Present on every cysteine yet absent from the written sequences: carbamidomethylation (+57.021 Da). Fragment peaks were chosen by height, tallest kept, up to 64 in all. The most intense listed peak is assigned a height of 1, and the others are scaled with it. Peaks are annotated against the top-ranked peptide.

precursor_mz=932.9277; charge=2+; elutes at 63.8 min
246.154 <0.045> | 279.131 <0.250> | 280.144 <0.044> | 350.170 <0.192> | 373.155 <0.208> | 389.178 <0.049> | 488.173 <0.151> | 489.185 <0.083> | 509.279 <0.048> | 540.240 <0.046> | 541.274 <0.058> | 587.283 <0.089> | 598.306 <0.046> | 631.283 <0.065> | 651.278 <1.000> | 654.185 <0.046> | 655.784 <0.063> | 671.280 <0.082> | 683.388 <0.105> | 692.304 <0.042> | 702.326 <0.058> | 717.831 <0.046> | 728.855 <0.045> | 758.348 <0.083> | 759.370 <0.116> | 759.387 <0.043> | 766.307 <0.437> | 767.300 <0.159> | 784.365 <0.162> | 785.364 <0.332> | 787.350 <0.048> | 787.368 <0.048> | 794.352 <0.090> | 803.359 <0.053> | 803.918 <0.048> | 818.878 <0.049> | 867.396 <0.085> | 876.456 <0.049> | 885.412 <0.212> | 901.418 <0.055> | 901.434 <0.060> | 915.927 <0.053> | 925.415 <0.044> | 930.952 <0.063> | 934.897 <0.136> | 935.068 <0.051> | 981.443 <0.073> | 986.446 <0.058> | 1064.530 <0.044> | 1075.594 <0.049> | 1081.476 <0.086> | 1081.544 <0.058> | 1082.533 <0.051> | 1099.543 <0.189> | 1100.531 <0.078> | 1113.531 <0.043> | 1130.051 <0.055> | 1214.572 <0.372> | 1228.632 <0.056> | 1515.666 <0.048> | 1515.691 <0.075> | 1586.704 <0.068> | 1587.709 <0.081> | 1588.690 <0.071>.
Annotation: 279.131 -> y2; 350.170 -> y3; 651.278 -> y6; 766.307 -> y7; 1081.476 -> y10; 540.240 -> b5; 671.280 -> b6; 784.365 -> b7; 885.412 -> b8; 1099.543 -> b10; 1214.572 -> b11; 1515.691 -> b14; 758.348 -> b14^2; 1586.704 -> b15; 867.396 -> b8-H2O; 1081.544 -> b10-H2O; 541.274 -> b10-H2O^2; 373.155 -> int P[Oxidation]GMA; 1587.709 -> b15 iso1
Candidates, best first:
* HSVESMITTLDP[Oxidation]GMAPY [50%]
* HSVESMITTLDPGM[Oxidation]APY [45%]
The peaks do not settle the modification site.

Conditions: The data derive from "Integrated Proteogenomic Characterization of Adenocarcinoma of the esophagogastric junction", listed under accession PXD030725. Sample source (organism): Homo sapiens. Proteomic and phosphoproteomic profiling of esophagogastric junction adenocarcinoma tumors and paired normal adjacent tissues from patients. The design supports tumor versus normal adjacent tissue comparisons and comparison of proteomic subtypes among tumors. Sample conditions: material: esophagogastric junction tissue. Enzymatic digestion was performed using trypsin. Analysis was carried out on autoflex.